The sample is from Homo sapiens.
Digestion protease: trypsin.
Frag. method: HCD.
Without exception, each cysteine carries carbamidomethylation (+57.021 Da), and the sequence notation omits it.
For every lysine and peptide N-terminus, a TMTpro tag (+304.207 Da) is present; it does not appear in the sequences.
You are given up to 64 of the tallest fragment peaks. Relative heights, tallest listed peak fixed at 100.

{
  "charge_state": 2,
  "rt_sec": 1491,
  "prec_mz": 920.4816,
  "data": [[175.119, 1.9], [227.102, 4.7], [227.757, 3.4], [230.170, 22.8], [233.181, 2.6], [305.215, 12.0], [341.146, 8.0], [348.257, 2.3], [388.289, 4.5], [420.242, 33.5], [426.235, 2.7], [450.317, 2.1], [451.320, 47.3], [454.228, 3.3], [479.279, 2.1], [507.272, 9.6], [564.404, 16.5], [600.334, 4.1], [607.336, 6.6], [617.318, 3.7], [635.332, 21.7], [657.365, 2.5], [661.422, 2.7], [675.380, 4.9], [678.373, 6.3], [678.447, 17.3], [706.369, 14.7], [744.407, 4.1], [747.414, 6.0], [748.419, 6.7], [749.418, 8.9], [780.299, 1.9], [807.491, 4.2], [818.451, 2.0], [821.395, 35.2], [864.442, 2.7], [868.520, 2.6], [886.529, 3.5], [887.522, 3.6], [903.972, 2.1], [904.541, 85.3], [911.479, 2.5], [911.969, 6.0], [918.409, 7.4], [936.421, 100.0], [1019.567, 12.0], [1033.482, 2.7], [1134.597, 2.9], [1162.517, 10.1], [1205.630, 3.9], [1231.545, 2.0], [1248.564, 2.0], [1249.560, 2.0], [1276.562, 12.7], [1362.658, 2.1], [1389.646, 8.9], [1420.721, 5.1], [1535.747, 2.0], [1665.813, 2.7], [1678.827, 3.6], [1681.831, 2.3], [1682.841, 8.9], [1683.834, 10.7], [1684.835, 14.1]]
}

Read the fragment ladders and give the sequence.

The 2+ precursor at m/z 920.4816 corresponds to a neutral mass of 1838.949 Da.

The y ions, taken from the C-terminus, build up from water plus a proton (19.018):
y1 451.320: +432.302 = K(+304.21)
y2 564.404: +113.084 = L/I
y3 678.447: +114.043 = N
y4 807.491: +129.044 = E
y5 904.541: +97.050 = P
y6 1019.567: +115.026 = D
y7 1134.597: +115.030 = D
y8 1205.630: +71.033 = A
y10 1420.721: +215.091 = a gap that fits N + T, or Q + S (order open)
Taking the last y ion from MH+ leaves 419.23 = D with the terminal +304.21

For the b series, read from the N-terminus and start from a proton (1.007):
b1 420.242: +419.235 = D with the terminal +304.21
b2 507.272: +87.030 = S
b3 635.332: +128.060 = Q
b4 706.369: +71.037 = A
b5 821.395: +115.026 = D
b6 936.421: +115.026 = D
b7 1033.482: +97.061 = P
b8 1162.517: +129.035 = E
b9 1276.562: +114.045 = N
b10 1389.646: +113.084 = L/I
Beyond the last b ion, up to the whole peptide (MH+, less water): 432.30 = K(+304.21)

The matched peptide reads DSQADDPENIK and has a calculated mass of 1838.951 Da. The steps do not tell L from I, so the letters chosen there are not shown by the ladders.

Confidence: 0.99
Peak labels:
227.102,internal PE
305.215,intact tag
341.146,internal PEN
420.242,b1
451.320,y1
454.228,internal PENI
479.279,a2
507.272,b2
564.404,y2
607.336,a3
617.318,b3-H2O
635.332,b3
661.422,y3-NH3
678.373,a4
678.447,y3
706.369,b4
807.491,y4
821.395,b5
886.529,y5-H2O
887.522,y5-NH3
904.541,y5
911.479,prec-H2O^2
911.969,prec-NH3^2
918.409,b6-H2O
936.421,b6
1019.567,y6
1033.482,b7
1134.597,y7
1162.517,b8
1205.630,y8
1248.564,a9
1249.560,a9 isotope
1276.562,b9
1389.646,b10
1420.721,y10